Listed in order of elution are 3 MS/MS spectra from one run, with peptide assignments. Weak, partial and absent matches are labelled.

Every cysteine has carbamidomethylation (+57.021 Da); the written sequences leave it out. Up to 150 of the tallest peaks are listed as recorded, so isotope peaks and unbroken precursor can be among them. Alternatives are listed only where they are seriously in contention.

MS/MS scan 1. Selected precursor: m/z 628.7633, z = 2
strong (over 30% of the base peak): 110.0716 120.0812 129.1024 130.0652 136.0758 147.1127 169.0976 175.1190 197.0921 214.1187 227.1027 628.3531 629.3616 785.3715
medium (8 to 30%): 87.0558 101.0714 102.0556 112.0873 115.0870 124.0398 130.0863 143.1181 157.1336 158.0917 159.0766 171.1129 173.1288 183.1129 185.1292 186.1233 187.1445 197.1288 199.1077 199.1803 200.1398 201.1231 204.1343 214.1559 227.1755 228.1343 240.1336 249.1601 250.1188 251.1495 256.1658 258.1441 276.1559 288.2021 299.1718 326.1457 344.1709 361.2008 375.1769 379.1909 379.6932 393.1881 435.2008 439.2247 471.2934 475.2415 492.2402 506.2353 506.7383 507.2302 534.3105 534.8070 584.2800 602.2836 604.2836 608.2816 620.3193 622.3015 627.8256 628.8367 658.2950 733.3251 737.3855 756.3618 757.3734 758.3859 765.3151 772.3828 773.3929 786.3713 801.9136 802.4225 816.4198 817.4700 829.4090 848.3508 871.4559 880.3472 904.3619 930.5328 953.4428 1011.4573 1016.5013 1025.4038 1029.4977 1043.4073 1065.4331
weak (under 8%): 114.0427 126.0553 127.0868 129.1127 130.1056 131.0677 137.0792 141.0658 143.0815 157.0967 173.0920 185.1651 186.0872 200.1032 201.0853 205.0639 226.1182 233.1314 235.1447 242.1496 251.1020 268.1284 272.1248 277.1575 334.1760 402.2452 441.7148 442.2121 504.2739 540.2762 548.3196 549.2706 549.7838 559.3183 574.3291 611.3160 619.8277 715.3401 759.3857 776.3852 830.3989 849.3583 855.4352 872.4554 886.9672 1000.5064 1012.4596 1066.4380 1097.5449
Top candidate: no confident match

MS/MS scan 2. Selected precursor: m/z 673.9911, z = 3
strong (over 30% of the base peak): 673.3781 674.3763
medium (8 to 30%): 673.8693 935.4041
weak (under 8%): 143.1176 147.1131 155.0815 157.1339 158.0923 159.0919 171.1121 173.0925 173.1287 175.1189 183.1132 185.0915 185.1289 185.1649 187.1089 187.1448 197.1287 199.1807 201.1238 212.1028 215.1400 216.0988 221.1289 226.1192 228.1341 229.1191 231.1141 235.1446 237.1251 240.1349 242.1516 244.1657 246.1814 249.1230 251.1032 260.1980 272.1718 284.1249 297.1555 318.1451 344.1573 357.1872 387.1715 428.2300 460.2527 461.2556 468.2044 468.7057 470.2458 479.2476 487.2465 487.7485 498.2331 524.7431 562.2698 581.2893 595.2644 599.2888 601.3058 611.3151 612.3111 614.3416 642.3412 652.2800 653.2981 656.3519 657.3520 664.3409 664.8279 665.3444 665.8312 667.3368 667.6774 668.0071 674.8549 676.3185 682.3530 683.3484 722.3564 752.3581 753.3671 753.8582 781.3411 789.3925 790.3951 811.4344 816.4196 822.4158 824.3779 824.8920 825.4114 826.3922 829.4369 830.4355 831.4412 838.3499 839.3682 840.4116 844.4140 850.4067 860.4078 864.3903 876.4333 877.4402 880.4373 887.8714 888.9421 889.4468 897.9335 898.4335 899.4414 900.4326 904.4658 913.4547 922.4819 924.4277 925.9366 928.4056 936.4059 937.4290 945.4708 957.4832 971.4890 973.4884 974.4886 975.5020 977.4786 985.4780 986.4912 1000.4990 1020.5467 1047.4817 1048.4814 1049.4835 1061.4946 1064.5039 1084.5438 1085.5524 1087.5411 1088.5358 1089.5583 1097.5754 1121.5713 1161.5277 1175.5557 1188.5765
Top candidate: FKGQLM[Oxidation]TYVPGEGPCYR with an M+1 precursor
P(correct): 0.99
Lower-ranked matches: none
Marked peaks: 175.1189 y1, 595.2644 y4, 652.2800 y5, 838.3499 y7, 935.4041 y8, 468.2044 y8²⁺, 822.4158 b7, 985.4780 b8, 1084.5438 b9, 158.0923 y1-NH3, 1020.5467 b9-CH4SO, 957.4832 a8, 284.1249 internal-PGE, 468.7057 y8²⁺+i, 936.4059 y8+i, 1085.5524 b9+i

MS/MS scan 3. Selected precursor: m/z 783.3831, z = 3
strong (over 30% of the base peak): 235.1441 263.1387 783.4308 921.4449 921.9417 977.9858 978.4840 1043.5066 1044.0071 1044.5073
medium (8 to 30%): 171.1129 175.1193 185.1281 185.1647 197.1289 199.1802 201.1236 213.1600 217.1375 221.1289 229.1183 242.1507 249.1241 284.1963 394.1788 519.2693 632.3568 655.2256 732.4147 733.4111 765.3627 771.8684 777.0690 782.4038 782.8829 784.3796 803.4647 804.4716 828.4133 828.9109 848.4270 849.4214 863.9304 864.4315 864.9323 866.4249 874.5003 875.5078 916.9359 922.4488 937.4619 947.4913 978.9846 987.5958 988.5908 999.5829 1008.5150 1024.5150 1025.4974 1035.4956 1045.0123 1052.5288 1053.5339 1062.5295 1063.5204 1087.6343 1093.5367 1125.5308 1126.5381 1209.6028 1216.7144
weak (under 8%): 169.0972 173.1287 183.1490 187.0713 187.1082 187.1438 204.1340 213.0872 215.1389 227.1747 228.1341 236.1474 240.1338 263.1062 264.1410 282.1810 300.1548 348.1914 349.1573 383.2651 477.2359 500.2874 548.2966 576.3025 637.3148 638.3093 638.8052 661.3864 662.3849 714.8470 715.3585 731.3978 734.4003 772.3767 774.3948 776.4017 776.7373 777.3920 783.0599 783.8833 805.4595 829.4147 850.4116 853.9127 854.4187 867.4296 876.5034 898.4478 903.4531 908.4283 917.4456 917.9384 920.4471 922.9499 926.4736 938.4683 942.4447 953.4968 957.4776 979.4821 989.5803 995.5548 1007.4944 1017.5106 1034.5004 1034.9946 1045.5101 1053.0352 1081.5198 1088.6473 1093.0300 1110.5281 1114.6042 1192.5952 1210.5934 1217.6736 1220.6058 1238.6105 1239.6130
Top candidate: no peptide assigned

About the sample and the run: Digestion was done with trypsin.